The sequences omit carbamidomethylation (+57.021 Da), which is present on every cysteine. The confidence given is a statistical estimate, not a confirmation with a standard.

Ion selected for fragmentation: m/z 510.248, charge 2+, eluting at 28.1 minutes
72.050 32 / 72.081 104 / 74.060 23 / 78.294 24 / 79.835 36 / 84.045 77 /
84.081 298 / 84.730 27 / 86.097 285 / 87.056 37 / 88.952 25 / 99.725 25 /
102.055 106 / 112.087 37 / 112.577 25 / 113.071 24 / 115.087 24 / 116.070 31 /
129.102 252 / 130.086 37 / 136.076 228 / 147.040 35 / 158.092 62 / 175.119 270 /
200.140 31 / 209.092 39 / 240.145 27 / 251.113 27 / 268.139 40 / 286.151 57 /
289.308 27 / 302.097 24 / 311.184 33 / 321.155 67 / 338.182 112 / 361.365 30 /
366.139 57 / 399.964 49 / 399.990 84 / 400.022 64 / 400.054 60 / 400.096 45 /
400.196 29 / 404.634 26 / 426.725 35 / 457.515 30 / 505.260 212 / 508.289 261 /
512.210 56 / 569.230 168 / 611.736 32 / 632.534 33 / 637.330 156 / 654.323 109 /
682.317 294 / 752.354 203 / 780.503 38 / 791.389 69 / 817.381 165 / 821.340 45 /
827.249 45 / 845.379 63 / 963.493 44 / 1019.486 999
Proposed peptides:
1) [Gln->pyro-Glu]-QRDEGIYR, confident
Mods: cyclisation to pyroglutamate on the N-terminus
Calculated mass: 1018.4832 Da
Order taken from the database: Q1-R2
Fragment matches: 84.045 [a1], 86.097 [immonium L/I], 102.055 [immonium E], 112.087 [immonium R-NH3], 136.076 [immonium Y], 158.092 [y1-NH3], 175.119 [y1], 240.145 [a2], 251.113 [b2-NH3], 268.139 [b2], 302.097 [internal-DEG], 321.155 [y2-NH3], 338.182 [y2], 366.139 [b3-NH3], 508.289 [y4], 512.210 [b4], 569.230 [b5], 637.330 [y5], 654.323 [a6], 682.317 [b6], 752.354 [y6], 817.381 [a7], 845.379 [b7], 1019.486 [prec]

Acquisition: Source organism: Schistosoma mansoni. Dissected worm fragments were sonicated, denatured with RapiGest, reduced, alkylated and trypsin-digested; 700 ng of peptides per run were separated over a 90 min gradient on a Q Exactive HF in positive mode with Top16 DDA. Sample conditions: material: esophageal fragment of adult worm; time: adult, 45 days after mouse infection. Proteolytic enzyme: trypsin. Instrument = Q Exactive HF.